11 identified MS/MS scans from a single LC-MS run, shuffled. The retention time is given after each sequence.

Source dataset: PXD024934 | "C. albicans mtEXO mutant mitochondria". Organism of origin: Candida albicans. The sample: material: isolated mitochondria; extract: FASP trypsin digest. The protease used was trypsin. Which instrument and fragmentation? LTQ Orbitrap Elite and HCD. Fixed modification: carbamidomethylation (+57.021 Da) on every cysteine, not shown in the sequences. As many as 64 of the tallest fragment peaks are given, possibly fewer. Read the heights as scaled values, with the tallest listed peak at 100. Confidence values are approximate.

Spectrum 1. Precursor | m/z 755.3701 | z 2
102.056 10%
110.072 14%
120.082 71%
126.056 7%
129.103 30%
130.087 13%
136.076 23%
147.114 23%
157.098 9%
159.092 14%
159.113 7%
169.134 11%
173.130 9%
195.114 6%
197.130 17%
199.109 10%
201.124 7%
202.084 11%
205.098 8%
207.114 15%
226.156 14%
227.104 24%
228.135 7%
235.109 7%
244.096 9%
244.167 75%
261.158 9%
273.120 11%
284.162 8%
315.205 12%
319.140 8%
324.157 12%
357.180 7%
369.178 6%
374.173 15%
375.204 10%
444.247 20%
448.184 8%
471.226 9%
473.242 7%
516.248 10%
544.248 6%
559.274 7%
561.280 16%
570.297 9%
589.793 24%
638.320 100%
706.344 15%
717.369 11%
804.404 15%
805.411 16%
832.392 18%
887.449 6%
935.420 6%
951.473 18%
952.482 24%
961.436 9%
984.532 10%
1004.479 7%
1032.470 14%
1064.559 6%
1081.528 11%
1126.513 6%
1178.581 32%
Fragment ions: 147.114: y1, 244.167: y2, 315.205: y3, 444.247: y4, 559.274: y5, 706.344: y6, 805.411: y7, 952.482: y8, 1081.528: y9, 1178.581: y10, 589.793: y10²⁺, 638.320: y11²⁺, 235.109: b2, 804.404: b7, 951.473: b8, 129.103: y1-H2O, 130.087: y1-NH3, 226.156: y2-H2O, 207.114: a2, 195.114: int(PP), 199.109: int(PE-CO), 227.104: int(PE), 324.157: int(PPE), 374.173: int(PEF), 471.226: int(PPEF), 473.242: int(PEFV), 570.297: int(PPEFV), 717.369: int(PPEFVF), 102.056: immonium E, 120.082: immonium F
Candidate: FSPPEFVFDEAPK
Est. probability: 99%
RT (min): 117.6

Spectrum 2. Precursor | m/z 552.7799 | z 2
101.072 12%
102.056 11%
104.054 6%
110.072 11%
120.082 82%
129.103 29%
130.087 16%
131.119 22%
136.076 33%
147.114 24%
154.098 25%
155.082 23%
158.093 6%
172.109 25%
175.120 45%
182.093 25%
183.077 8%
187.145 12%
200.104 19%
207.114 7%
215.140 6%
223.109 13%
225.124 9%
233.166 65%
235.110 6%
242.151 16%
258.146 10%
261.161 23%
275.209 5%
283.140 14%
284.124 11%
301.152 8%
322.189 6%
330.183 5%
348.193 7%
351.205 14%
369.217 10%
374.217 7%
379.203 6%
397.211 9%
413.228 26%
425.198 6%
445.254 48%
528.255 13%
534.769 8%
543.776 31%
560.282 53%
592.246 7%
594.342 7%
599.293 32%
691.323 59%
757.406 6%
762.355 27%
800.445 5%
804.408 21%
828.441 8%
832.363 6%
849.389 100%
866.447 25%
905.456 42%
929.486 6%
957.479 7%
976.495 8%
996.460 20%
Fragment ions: 175.120: y1, 374.217: y3, 445.254: y4, 560.282: y5, 691.323: y6, 804.408: y7, 905.456: y8, 976.495: y9, 200.104: b2, 301.152: b3, 158.093: y1-NH3, 182.093: b2-H2O, 183.077: b2-NH3, 283.140: b3-H2O, 284.124: b3-NH3, 397.211: b4-NH3, 528.255: b5-NH3, 101.072: a1, 172.109: a2, 543.776: p-H2O²⁺, 104.054: immonium M
Candidate: QATLMDAAQR
Est. probability: 99%
RT (min): 41.9

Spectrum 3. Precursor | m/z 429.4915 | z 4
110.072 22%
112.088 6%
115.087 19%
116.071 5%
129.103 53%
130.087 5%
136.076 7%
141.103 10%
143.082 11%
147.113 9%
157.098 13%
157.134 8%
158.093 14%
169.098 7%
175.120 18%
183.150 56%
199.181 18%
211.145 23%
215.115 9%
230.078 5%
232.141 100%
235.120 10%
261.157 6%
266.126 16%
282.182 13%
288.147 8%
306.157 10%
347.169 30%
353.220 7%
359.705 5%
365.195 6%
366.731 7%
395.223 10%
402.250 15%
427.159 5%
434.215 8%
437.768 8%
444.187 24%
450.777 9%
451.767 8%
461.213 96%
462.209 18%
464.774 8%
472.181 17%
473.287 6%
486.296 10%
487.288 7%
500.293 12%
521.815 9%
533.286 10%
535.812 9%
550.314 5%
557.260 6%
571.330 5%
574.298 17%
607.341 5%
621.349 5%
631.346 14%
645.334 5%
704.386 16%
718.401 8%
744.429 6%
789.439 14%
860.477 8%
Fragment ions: 175.120: y1, 232.141: y2, 347.169: y3, 461.213: y4, 574.298: y5, 645.334: y6, 169.098: b2, 306.157: b3, 434.215: b4, 533.286: b5, 718.401: b7, 359.705: b7²⁺, 464.774: b9²⁺, 500.293: b10²⁺, 535.812: b11²⁺, 571.330: b12²⁺, 158.093: y1-NH3, 215.115: y2-NH3, 444.187: y4-NH3, 288.147: b3-H2O, 141.103: a2, 115.087: int(AA-CO), 129.103: int(VG-CO), 143.082: int(AA), 157.098: int(VG), 183.150: int(PI-CO), 211.145: int(PI), 230.078: int(ND), 235.120: int(PH), 266.126: int(HQ), 282.182: int(PIA), 353.220: int(PIAA), 365.195: int(HQV), 110.072: immonium H, 112.088: immonium R-NH3
Candidate: APHQVGKPIAAAINDGR
Est. probability: 99%
RT (min): 38.5

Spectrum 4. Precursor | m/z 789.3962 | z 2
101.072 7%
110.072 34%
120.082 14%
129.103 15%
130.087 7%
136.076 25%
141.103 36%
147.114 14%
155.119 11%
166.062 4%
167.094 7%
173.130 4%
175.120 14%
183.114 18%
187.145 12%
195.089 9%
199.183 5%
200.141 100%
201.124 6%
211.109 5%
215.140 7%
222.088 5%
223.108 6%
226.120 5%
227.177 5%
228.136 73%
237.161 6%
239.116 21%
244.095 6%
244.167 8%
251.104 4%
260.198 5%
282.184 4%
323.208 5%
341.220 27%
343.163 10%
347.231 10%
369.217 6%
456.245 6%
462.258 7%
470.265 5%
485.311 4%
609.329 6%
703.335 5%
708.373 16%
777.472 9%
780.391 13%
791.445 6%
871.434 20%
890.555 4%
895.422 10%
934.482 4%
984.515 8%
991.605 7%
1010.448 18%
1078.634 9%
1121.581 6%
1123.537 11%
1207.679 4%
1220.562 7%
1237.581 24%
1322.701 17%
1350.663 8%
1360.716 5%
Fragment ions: 147.114: y1, 260.198: y2, 347.231: y3, 462.258: y4, 609.329: y5, 780.391: y7, 895.422: y8, 1010.448: y9, 1123.537: y10, 1237.581: y11, 1350.663: y12, 228.136: b2, 341.220: b3, 129.103: y1-H2O, 130.087: y1-NH3, 211.109: b2-NH3, 323.208: b3-H2O, 200.141: a2, 173.130: int(SI-CO), 183.114: int(SI-H2O), 199.183: int(LI-CO), 201.124: int(SI), 227.177: int(LI), 343.163: int(NLD), 456.245: int(INLD), 120.082: immonium F
Candidate: NLINLDDGNFDSIK
Est. probability: 99%
RT (min): 109.5

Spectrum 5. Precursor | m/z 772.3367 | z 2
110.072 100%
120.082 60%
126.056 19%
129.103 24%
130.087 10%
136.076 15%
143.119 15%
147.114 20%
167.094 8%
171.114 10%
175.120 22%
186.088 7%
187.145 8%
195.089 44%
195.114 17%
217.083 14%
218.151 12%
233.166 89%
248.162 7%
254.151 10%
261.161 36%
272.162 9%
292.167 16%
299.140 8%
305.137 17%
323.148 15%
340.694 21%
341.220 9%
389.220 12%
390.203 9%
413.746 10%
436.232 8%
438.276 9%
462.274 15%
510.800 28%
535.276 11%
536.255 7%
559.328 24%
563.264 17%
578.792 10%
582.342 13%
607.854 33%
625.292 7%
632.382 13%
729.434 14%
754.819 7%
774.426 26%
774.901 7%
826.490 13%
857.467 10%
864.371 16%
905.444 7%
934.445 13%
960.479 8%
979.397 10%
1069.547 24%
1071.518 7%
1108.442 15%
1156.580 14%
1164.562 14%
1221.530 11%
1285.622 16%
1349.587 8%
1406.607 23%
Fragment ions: 175.120: y1, 563.264: y4, 864.371: y6, 979.397: y7, 1108.442: y8, 1221.530: y9, 1349.587: y10, 1406.607: y11, 195.089: b2, 323.148: b3, 436.232: b4, 305.137: b3-H2O, 167.094: a2, 110.072: immonium H
Candidate: HGQIEDWDQMER
Est. probability: 99%
RT (min): 61.9

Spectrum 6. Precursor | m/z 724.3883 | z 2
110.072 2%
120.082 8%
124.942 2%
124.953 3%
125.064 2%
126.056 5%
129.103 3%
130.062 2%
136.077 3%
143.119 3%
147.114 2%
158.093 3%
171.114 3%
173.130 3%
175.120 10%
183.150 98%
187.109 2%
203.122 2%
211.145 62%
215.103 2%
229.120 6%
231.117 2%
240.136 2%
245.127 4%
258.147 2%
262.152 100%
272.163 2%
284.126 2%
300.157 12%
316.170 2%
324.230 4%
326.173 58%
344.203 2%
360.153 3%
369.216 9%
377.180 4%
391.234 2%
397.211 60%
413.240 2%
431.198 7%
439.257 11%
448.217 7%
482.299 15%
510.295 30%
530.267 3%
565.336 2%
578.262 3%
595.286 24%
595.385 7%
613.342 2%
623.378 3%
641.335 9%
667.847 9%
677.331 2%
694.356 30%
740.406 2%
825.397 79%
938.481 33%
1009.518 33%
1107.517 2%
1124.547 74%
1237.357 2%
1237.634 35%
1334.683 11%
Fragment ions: 175.120: y1, 262.152: y2, 377.180: y3, 448.217: y4, 595.286: y5, 694.356: y6, 825.397: y7, 938.481: y8, 1009.518: y9, 1124.547: y10, 1237.634: y11, 1334.683: y12, 667.847: y12²⁺, 211.145: b2, 324.230: b3, 439.257: b4, 510.295: b5, 623.378: b6, 158.093: y1-NH3, 245.127: y2-NH3, 360.153: y3-NH3, 578.262: y5-NH3, 677.331: y6-NH3, 1107.517: y10-NH3, 183.150: a2, 482.299: a5, 595.385: a6, 203.122: int(MV-CO), 229.120: int(ID), 231.117: int(MV), 300.157: int(IDA), 316.170: int(AIM), 326.173: int(PID), 344.203: int(IMV), 397.211: int(PIDA), 413.240: int(IDAI), 431.198: int(DAIM), 641.335: int(PIDAIM), 120.082: immonium F
Candidate: IPIDAIMVFADSR
Est. probability: 99%
RT (min): 144.3

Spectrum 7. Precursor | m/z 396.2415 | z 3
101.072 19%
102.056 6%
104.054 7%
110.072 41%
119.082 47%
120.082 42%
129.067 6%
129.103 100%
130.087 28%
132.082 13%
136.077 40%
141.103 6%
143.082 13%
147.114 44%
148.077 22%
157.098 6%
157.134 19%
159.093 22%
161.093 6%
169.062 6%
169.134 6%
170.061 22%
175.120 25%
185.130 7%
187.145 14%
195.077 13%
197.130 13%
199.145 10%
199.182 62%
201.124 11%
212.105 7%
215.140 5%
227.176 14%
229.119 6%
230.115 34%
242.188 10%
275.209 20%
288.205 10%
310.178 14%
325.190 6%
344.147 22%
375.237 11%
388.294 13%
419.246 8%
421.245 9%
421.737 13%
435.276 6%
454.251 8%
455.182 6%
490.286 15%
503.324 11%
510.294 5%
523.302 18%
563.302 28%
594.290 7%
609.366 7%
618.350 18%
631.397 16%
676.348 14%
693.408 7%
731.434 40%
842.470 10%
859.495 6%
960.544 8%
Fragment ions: 147.114: y1, 275.209: y2, 388.294: y3, 503.324: y4, 618.350: y5, 731.434: y6, 859.495: y7, 960.544: y8, 227.176: b2, 129.103: y1-H2O, 130.087: y1-NH3, 842.470: y7-NH3, 421.245: y7-H2O²⁺, 421.737: y7-NH3²⁺, 199.182: a2, 344.147: int(LDD), 101.072: immonium Q
Candidate: IITQLDDLKK
Est. probability: 99%
RT (min): 57.1

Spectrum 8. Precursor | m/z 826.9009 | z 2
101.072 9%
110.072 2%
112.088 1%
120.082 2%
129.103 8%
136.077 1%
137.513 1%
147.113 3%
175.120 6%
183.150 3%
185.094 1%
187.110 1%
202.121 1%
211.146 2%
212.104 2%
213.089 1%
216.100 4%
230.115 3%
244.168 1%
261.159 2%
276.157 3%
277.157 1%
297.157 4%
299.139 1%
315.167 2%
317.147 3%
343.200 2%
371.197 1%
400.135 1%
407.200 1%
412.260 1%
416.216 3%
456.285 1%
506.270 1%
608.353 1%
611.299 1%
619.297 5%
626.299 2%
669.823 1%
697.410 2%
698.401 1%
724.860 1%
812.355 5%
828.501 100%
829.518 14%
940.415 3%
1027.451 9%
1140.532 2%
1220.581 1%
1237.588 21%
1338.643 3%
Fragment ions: 175.120: y1, 626.299: y5, 812.355: y7, 940.415: y8, 1027.451: y9, 1140.532: y10, 1237.588: y11, 619.297: y11²⁺, 1338.643: y12, 669.823: y12²⁺, 187.110: b2, 315.167: b3, 416.216: b4, 297.157: b3-H2O, 299.139: int(SQT-H2O), 317.147: int(SQT), 101.072: immonium Q, 112.088: immonium R-NH3, 136.077: immonium Y
Candidate: VSQTPLSQGEYNSSR
Est. probability: 99%
RT (min): 42.6

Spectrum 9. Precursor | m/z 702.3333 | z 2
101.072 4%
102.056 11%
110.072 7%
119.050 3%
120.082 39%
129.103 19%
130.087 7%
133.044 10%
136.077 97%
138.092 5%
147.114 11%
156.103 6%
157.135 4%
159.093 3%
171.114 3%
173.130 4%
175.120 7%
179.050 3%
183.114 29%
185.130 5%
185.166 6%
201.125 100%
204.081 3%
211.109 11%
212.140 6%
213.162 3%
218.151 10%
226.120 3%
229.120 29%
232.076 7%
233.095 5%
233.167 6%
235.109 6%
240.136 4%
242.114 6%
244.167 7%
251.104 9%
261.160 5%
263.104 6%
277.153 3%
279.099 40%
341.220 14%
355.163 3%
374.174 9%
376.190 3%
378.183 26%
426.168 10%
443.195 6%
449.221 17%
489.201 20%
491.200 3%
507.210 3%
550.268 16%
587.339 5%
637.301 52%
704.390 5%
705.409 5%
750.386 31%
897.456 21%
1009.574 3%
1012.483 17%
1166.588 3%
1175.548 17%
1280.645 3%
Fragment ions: 147.114: y1, 218.151: y2, 378.183: y3, 449.221: y4, 550.268: y5, 637.301: y6, 750.386: y7, 897.456: y8, 1012.483: y9, 1175.548: y10, 229.120: b2, 507.210: b4, 129.103: y1-H2O, 130.087: y1-NH3, 211.109: b2-H2O, 374.174: b3-H2O, 489.201: b4-H2O, 102.056: a1, 201.125: a2, 204.081: int(AC-CO), 232.076: int(AC), 233.167: int(FL-CO), 235.109: int(DF-CO), 251.104: int(YD-CO), 261.160: int(FL), 263.104: int(DF), 279.099: int(YD), 376.190: int(DFL), 426.168: int(YDF), 120.082: immonium F, 133.044: immonium C(cam), 136.077: immonium Y
Candidate: EVYDFLSTACAK
Est. probability: 99%
RT (min): 92.6

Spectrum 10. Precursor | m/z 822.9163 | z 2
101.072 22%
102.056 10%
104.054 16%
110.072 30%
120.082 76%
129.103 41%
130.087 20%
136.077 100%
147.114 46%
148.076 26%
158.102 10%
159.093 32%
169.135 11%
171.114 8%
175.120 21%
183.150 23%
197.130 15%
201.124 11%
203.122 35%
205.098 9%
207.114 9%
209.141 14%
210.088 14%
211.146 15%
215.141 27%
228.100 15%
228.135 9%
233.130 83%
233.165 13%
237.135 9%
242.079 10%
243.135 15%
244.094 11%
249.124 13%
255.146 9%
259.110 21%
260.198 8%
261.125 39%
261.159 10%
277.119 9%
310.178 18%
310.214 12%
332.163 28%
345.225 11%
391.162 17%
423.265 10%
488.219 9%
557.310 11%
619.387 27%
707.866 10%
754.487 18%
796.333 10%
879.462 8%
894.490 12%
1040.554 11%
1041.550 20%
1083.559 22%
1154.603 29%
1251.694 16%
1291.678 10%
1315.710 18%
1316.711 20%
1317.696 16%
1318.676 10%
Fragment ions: 147.114: y1, 310.178: y2, 423.265: y3, 619.387: y5, 879.462: y7, 1083.559: y9, 1154.603: y10, 707.866: y12²⁺, 129.103: y1-H2O, 130.087: y1-NH3, 203.122: a2, 310.214: int(PVL), 332.163: int(PYA), 102.056: immonium E, 104.054: immonium M, 120.082: immonium F, 136.077: immonium Y
Candidate: MVPYAGFEMPVLYK
Est. probability: 99%
RT (min): 132.9

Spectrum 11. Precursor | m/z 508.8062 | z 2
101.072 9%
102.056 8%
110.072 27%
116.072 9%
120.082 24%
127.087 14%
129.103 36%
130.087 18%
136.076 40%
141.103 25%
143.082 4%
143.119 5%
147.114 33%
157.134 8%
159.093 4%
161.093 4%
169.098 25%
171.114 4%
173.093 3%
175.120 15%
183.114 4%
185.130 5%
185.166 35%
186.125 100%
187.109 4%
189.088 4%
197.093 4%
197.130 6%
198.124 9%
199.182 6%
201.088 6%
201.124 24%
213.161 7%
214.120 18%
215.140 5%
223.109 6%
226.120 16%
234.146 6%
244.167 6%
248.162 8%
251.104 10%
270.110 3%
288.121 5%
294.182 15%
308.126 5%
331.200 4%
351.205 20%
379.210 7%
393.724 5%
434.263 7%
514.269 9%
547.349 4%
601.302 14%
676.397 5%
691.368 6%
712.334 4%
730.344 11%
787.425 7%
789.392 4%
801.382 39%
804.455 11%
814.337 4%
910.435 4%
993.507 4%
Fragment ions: 147.114: y1, 248.162: y2, 434.263: y4, 547.349: y5, 676.397: y6, 804.455: y7, 213.161: b2, 129.103: y1-H2O, 130.087: y1-NH3, 787.425: y7-NH3, 393.724: y7-H2O²⁺, 185.166: a2, 101.072: immonium Q, 102.056: immonium E
Candidate: LVQELSVTK
Est. probability: 99%
Another precursor seems to contribute: NVAESYGFK, charge 2, m/z 507.75; its peaks: 214.120: b2, 294.182: y2, 351.205: y3, 514.269: y4, 601.302: y5, 730.344: y6, 801.382: y7
RT (min): 49.5